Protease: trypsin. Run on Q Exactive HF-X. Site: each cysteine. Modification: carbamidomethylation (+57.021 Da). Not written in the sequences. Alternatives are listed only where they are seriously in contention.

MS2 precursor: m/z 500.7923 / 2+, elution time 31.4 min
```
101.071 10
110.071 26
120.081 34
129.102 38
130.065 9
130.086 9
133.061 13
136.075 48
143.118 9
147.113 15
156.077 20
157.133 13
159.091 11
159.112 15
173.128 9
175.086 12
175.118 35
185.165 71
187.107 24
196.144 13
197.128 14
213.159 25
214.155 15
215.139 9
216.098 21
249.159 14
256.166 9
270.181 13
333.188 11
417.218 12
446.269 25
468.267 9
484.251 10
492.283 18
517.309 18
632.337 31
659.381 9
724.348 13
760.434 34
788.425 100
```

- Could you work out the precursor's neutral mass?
  Taking the proton mass 1.00728 off the m/z and then multiplying by 2 gives 999.570 Da.

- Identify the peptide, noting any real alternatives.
  VIGVDAGTIR
Confidence in the match: 99%
Alternative assignments: nothing close

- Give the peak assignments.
  - y1, 175.12
- a2, 185.17
- b2, 213.16
- b3, 270.18
- y4, 446.27
- precursor-NH3 2+, 492.28
- y5, 517.31
- y6, 632.34
- y8, 788.43

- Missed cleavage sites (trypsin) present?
  None.

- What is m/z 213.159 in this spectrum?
  The peak at m/z 213.159 is assigned to b2, which represents the first 2 residues (VI), charge 1+.

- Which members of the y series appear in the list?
  y1, y4, y5, y6 and y8.